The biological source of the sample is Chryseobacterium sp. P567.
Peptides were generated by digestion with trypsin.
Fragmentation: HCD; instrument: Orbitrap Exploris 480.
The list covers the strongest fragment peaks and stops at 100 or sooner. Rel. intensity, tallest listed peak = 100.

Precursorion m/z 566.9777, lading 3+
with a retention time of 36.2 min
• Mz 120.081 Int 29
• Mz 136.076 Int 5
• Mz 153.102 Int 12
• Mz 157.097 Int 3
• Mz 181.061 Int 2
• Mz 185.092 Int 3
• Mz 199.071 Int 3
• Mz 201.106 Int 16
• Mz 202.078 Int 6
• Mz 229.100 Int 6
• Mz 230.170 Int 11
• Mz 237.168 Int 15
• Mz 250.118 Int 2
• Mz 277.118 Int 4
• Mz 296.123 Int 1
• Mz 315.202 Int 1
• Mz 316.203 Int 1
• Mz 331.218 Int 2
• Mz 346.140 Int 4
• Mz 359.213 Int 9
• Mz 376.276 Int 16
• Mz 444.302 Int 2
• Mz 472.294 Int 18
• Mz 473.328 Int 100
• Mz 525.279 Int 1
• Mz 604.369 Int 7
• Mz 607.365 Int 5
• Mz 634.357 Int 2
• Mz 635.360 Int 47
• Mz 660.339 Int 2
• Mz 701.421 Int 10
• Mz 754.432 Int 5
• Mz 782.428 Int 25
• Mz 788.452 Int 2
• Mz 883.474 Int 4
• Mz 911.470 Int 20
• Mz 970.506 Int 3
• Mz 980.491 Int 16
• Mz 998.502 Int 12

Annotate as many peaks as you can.
y1 376.276
y2 473.328
y2^2 237.168
y3 604.369
y4 701.421
y5 788.452
b1 359.213
b2 472.294
b3 635.360
b4 782.428
b5 911.470
b6 998.502
b6-18 980.491
a1 331.218
a2 444.302
a3 607.365
a4 754.432
a5 883.474
a6 970.506
internal-SP-28 157.097
internal-SP 185.092
internal-PM-28 201.106
internal-PM 229.100
internal-FE 277.118
immonium F 120.081
immonium Y 136.076
whole tag 230.170

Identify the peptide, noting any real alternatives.
[TMT6plex]-ELYFESPMPK[TMT6plex] (very high)

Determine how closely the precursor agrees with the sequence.
That is an error of +0.5 ppm, since the calculated m/z is 566.9774.

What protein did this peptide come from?
Pseudouridine synthase (AOB46_18350, A0A0N1KT17, Chryseobacterium indologenes), residues 336 to 345 (other genes whose proteins hold it: 5).

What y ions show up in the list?
y1, y2, y3, y4 and y5.